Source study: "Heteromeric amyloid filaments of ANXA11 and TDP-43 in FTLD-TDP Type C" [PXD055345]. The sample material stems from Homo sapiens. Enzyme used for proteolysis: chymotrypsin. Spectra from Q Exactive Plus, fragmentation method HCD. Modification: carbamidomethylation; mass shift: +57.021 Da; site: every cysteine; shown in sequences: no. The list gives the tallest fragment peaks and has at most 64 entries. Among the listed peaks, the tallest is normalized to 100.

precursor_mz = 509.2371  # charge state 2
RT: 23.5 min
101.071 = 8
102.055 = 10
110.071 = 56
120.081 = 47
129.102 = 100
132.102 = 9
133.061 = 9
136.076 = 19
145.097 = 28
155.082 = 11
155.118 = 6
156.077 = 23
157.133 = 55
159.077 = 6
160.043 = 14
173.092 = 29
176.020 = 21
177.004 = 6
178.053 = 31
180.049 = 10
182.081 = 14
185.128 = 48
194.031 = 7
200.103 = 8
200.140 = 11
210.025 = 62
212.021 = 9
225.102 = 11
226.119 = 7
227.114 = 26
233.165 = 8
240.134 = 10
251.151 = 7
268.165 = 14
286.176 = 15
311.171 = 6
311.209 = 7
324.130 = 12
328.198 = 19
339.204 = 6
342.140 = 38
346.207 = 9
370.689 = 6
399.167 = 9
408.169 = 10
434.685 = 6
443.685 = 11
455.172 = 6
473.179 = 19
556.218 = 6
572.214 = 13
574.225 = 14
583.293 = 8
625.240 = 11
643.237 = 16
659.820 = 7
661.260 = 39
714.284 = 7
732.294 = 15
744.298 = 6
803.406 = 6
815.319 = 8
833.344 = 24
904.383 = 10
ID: LATASTMDHA
Match confidence: high
Monoisotopic mass: 1016.4597 Da; Source protein: Myelin basic protein (MBP, P02686); Taxon: Homo sapiens; Peptide ends: one end was not made by the enzyme
Ion assignments:
* 110.071 = imm(H)
* 157.133 = a2
* 185.128 = b2
* 227.114 = y2
* 268.165 = b3-H2O
* 286.176 = b3
* 324.130 = y3-H2O
* 339.204 = b4-H2O
* 342.140 = y3
* 408.169 = y8-H2O²⁺
* 443.685 = y9-H2O²⁺
* 455.172 = y4-H2O
* 473.179 = y4
* 556.218 = y5-H2O
* 574.225 = y5
* 661.260 = y6
* 714.284 = y7-H2O
* 732.294 = y7
* 833.344 = y8
* 904.383 = y9